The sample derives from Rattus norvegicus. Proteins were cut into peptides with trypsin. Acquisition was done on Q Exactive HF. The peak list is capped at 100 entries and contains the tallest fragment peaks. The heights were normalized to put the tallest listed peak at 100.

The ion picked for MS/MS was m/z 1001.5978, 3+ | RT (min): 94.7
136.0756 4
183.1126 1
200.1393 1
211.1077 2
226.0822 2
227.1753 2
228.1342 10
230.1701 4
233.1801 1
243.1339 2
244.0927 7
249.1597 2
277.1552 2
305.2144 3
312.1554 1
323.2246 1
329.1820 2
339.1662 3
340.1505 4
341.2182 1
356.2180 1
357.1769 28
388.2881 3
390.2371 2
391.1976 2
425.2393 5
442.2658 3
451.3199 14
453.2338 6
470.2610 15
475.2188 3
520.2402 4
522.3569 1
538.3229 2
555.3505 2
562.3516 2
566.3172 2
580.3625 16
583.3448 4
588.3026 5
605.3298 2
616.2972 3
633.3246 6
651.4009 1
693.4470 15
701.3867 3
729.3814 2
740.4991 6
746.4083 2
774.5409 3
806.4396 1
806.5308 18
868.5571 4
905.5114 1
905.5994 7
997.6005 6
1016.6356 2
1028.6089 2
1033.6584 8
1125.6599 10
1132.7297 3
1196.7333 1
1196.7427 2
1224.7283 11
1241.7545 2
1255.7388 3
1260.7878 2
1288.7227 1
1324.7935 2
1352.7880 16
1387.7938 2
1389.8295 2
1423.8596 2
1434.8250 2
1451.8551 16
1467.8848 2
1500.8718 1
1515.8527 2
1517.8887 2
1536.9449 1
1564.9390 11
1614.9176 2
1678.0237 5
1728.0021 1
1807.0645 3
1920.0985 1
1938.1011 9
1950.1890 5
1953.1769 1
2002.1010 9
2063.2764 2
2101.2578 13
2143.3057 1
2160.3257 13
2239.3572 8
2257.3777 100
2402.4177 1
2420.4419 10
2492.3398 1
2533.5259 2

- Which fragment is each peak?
  y1 +K(+304.21) at 451.3199, y2 +E at 580.3625, y3 +I at 693.4470, y4 +L at 806.5308, y5 +V at 905.5994, y6 +Q at 1033.6584, y7 +V at 1132.7297, y8 +Q at 1260.7878, y9 +E at 1389.8295, y10 +Q at 1517.8887, y11 +K(+304.21) at 1950.1890, y12 +L at 2063.2764, y13 +P at 2160.3257, y14 +P at 2257.3777, y15 +Y at 2420.4419, y16 +L at 2533.5259, b2 +LN at 228.1342, b3 +E at 357.1769, b4 +I at 470.2610, b5 +L at 583.3448, b6 +Y at 746.4083, y2-H2O at 562.3516, y6-NH3 at 1016.6356, y10-NH3 at 1500.8718, y13-NH3 at 2143.3057, y14-H2O at 2239.3572, y15-H2O at 2402.4177, b2-NH3 at 211.1077, b3-H2O at 339.1662, b3-NH3 at 340.1505, b4-NH3 at 453.2338, b5-NH3 at 566.3172, b6-NH3 at 729.3814, b10-H2O at 1467.8848, a2 at 200.1393, a3 at 329.1820, a4 at 442.2658, a5 at 555.3505, int NE-H2O at 226.0822, int IL at 227.1753, int EI at 243.1339, int NE at 244.0927, int LY-CO at 249.1597, int LY at 277.1552, int QVL at 341.2182, int EIL at 356.2180, int ILY at 390.2371, int PPLK(+304.21) at 740.4991, int PPLK(+304.21)Q at 868.5571, int PPLK(+304.21)QE at 997.6005, int PLK(+304.21)QEQ at 1028.6089, Imm-Y at 136.0756, tag ion at 305.2144

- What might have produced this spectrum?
  LNEILYPPLK(+304.21)QEQVQVLIEK(+304.21)
P(correct): 99%

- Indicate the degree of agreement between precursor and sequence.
  The m/z calculates to 1001.5977, so the error is +0.1 ppm.

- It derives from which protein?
  1-phosphatidylinositol 4,5-bisphosphate phosphodiesterase beta-1 (Plcb1, P10687), residues 258 to 277.

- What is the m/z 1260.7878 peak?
  The ion y8 gives the peak at m/z 1260.7878; it corresponds to the last 8 residues (QVQVLIEK), charge 1+.